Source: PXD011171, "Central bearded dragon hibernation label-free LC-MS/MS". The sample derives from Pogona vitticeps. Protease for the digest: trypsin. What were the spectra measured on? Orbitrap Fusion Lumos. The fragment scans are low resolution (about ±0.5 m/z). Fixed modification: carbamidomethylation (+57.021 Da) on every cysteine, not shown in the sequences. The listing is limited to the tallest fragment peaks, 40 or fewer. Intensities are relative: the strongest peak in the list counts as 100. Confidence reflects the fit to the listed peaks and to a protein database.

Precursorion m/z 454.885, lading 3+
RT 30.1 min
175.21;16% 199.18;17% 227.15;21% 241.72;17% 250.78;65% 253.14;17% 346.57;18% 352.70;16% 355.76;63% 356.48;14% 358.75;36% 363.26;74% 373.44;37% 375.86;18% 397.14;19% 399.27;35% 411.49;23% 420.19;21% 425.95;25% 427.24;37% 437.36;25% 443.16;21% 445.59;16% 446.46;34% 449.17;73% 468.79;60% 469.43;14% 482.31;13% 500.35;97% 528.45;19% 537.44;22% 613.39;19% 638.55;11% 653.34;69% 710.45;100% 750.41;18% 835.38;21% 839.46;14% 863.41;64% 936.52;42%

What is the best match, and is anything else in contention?
SSDHPEPLHTSR (prob. 0.99)

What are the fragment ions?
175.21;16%[y1] 199.18;17%[?] 227.15;21%[?] 241.72;17%[?] 250.78;65%[y4++] 253.14;17%[?] 346.57;18%[?] 352.70;16%[?] 355.76;63%[y6++] 356.48;14%[?] 358.75;36%[y9+++] 363.26;74%[y3] 373.44;37%[?] 375.86;18%[b7++] 397.14;19%[y10+++ or b11+++] 399.27;35%[?] 411.49;23%[y7-H2O++] 420.19;21%[y7++ or y11-H2O+++] 425.95;25%[y11+++] 427.24;37%[b4] 437.36;25%[?] 443.16;21%[?] 445.59;16%[?] 446.46;34%[?] 449.17;73%[p-H2O+++] 468.79;60%[y8++] 469.43;14%[?] 482.31;13%[y4-H2O] 500.35;97%[y4] 528.45;19%[y9-H2O++] 537.44;22%[y9++] 613.39;19%[y5] 638.55;11%[y11++] 653.34;69%[b6] 710.45;100%[y6] 750.41;18%[b7] 835.38;21%[?] 839.46;14%[y7] 863.41;64%[b8] 936.52;42%[y8]